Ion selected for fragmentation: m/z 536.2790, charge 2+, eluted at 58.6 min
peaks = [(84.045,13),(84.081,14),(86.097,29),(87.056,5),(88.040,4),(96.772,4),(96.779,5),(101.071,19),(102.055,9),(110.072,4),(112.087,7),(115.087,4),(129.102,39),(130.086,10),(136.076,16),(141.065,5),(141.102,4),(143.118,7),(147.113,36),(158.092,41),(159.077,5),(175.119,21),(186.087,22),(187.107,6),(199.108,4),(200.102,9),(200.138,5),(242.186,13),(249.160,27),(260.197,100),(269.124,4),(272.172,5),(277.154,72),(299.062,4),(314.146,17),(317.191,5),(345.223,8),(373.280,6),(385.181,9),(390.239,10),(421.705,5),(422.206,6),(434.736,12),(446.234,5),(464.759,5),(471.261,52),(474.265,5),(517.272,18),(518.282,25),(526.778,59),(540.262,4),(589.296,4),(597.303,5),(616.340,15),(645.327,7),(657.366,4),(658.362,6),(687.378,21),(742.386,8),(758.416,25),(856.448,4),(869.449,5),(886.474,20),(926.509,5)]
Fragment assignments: 175.119 -> y(1); 317.191 -> y(3); 446.234 -> y(4); 517.272 -> y(5); 616.340 -> y(6); 687.378 -> y(7); 758.416 -> y(8); 886.474 -> y(9); 186.087 -> b(2); 314.146 -> b(3); 385.181 -> b(4); 869.449 -> y(9)-NH3; 434.736 -> y(9)-H2O^2+; 87.056 -> a(1); 158.092 -> a(2); 84.045 -> imm E-H2O; 101.071 -> imm Q; 102.055 -> imm E; 112.087 -> imm R-NH3
Best match: (+57.02)-GAQAAVAEAAR (more likely than not)
Precursor neutral mass: 1070.543 Da

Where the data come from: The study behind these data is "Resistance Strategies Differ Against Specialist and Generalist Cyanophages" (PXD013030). The sample: organism: Synechococcus; treatment: cyanophage infection. Cleaved with trypsin. Instrument and fragmentation method: Q Exactive, HCD.